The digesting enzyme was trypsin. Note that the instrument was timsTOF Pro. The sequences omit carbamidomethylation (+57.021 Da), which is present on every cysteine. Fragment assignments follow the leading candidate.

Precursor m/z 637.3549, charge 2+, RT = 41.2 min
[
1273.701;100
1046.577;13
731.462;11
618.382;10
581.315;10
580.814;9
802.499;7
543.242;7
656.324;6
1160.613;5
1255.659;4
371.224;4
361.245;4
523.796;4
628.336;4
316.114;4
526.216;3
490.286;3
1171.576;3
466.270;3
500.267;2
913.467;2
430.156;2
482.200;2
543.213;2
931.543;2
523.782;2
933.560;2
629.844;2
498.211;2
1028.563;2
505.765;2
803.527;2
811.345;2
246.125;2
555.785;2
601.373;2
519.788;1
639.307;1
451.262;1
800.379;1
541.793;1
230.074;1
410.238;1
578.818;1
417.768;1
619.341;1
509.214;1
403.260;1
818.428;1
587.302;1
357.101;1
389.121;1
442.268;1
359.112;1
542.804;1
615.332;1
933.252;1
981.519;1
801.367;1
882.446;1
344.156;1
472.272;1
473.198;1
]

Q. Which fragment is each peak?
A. 361.245 y3, 490.286 y4, 618.382 y5, 731.462 y6, 802.499 y7, 931.543 y8, 466.270 y8++, 1046.577 y9, 523.796 y9++, 1160.613 y10, 580.814 y10++, 543.242 b5, 656.324 b6, 913.467 b8, 472.272 y4-H2O, 1028.563 y9-H2O, 526.216 b5-NH3, 639.307 b6-NH3, 555.785 b10-NH3++, 628.336 parent-H2O++, 1273.701 parent, 316.114 internal DEA, 430.156 internal NDEA, 442.268 internal EAIK, 581.315 y10++ iso1

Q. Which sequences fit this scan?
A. LNDEAIKELTK
Certainty: high
Competing matches: none close

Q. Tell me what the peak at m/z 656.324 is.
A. For m/z 656.324, the assignment is b6: the first 6 residues (LNDEAI), charge 1+.

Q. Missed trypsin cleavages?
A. Yes, 1: after K7.

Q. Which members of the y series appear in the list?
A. y3, y4, y5, y6, y7, y8, y9 and y10.